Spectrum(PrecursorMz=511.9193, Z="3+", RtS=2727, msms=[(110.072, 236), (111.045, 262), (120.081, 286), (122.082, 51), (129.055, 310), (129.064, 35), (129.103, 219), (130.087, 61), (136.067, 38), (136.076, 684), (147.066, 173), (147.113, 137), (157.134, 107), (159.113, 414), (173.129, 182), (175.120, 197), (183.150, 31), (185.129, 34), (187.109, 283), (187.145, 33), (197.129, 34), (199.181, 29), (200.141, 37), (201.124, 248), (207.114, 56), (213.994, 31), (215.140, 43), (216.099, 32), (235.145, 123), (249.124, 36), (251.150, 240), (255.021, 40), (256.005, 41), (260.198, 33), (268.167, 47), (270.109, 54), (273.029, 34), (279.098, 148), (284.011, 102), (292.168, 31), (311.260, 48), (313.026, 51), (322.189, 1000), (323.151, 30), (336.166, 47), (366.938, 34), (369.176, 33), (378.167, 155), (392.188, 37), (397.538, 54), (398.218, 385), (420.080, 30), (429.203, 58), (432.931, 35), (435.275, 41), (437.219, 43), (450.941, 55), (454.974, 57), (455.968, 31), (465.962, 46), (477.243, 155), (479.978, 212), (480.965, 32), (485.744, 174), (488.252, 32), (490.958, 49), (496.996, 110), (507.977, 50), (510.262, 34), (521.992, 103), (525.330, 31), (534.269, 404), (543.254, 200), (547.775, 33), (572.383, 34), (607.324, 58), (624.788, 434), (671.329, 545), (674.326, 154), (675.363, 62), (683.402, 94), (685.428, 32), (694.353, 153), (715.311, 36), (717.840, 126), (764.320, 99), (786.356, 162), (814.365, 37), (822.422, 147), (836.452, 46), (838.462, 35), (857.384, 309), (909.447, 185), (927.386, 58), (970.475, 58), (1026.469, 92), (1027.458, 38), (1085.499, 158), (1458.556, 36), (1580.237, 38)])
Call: VSVYDIADHPDFR (prob. 0.99)
Elemental formula: C69H100N18O22 | Share of listed intensity explained: 52% | Bonds covered: 12 of 12 | Measured neutral mass: 1532.736 Da
Annotation:
H immonium	110.072
F immonium	120.081
Y immonium	136.076
int(IA-CO)	157.134
a2+	159.113
y1+	175.120
int(IA)	185.129
b2+	187.109
b3-H2O+	268.167
int(YD)	279.098
y2+	322.189
y5++	336.166
int(VYD)	378.167
y7++	429.203
y3+	437.219
y8++	485.744
y4+	534.269
y9++	543.254
y10++	624.788
y5+	671.329
y11++	674.326
y12++	717.840
y6+	786.356
y7+	857.384
y8+	970.475
y9+	1085.499

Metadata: Species: Homo sapiens. Fragmentation used: HCD.